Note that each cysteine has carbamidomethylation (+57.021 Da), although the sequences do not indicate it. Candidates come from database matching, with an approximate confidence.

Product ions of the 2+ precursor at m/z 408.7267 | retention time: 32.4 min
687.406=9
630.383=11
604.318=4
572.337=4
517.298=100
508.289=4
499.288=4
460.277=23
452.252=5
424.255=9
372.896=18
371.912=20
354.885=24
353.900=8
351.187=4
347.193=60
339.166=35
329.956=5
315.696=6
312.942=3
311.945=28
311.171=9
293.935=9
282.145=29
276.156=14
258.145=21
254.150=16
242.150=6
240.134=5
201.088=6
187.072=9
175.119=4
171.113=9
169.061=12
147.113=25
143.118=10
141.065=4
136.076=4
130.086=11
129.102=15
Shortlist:
1. EGLGLAQ(deam)K, very strong
PTMs: deamidation on Q7
Matched intensity: 69%
Bonds covered: 7 of 7
Measured neutral mass: 815.439 Da
Order not shown by the fragments: none
Labelled peaks: 129.102: y1-18, 130.086: y1-17, 143.118: int(GL-28), 147.113: y1, 169.061: b2-18, 171.113: int(GL), 187.072: b2, 201.088: int(AQ(deam)), 242.150: int(GLA), 258.145: y2-18, 276.156: y2, 282.145: b3-18, 315.696: y6^2, 339.166: b4-18, 347.193: y3, 452.252: b5-18, 460.277: y4, 517.298: y5, 630.383: y6, 687.406: y7

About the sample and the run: Organism: Homo sapiens. Proteins were digested with trypsin. Fragment ions were generated by HCD.